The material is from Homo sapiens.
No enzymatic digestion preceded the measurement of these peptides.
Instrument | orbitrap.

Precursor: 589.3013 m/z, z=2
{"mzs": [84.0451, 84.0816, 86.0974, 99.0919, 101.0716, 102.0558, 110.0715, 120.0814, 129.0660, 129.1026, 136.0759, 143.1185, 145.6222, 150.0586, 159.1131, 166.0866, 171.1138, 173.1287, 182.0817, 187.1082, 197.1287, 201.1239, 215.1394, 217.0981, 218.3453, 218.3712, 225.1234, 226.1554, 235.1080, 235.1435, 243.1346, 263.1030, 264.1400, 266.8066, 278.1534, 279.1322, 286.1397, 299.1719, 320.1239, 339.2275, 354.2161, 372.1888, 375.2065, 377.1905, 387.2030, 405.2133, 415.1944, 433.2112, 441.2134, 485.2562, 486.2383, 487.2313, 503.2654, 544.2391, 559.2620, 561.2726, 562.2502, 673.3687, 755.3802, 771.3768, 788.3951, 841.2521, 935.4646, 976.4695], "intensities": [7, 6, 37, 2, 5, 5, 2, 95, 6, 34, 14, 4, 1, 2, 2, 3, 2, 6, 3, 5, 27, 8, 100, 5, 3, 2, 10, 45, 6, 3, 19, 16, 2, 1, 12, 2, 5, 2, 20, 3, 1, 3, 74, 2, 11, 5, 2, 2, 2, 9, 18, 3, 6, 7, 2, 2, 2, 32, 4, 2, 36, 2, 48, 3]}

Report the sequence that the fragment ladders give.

In neutral form, the 2+ precursor at m/z 589.3013 has a mass of 1176.588 Da.

y series, C-terminal end first, starting from the mass of water plus a proton (19.018):
y1 150.0586: +131.0408 = M
y2 278.1534: +128.0948 = K
y3 375.2065: +97.0531 = P
y4 503.2654: +128.0589 = Q
y6 673.3687: +170.1033 = a gap that fits A + V, or G + L/I (order open)
y7 788.3951: +115.0264 = D
y8 935.4646: +147.0695 = F
From the last y ion up to MH+: 242.13 = a gap that fits E + L/I, or K + N (order open)

b-ion series, N-terminus onward, starting at 1.007 (a proton):
b2 243.1346: +242.1273 = a gap that fits E + L/I, or K + N (order open)
b ion 562.2502: +319.1156 = unidentified residues

Across the two ladders, b 562.2502 to the complement of y 673.3687: 57.02 = G
Across the two ladders, b 562.2502 to the complement of y 503.2654: 113.09 = L/I

These steps get as far as {242.1273}FDGLQPKM, leaving the gaps open. Mass does not tell L from I, so L stands for either.

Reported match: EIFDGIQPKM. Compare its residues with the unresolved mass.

- EI: calculated 242.127, observed 242.1273
Calculated mass 1176.585 Da; observed 1176.588 Da.

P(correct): 99%
Annotation: imm(E-H2O) (84.0451); imm(K-NH3) (84.0816); imm(L/I) (86.0974); imm(Q) (101.0716); a1+ (102.0558); imm(F) (120.0814); int GI-CO (143.1185); y1+ (150.0586); int GI (171.1138); a2+ (215.1394); b2-H2O+ (225.1234); int PK (226.1554); int FD-CO (235.1080); b2+ (243.1346); int FD (263.1030); y2+ (278.1534); int DGI (286.1397); int GIQ (299.1719); int FDG (320.1239); int QPK (354.2161); b3-H2O+ (372.1888); y3+ (375.2065); int IFDG (433.2112); y4-H2O+ (485.2562); y4-NH3+ (486.2383); y4+ (503.2654); b5-H2O+ (544.2391); b5+ (562.2502); y6+ (673.3687); y7-NH3+ (771.3768); y7+ (788.3951); y8+ (935.4646)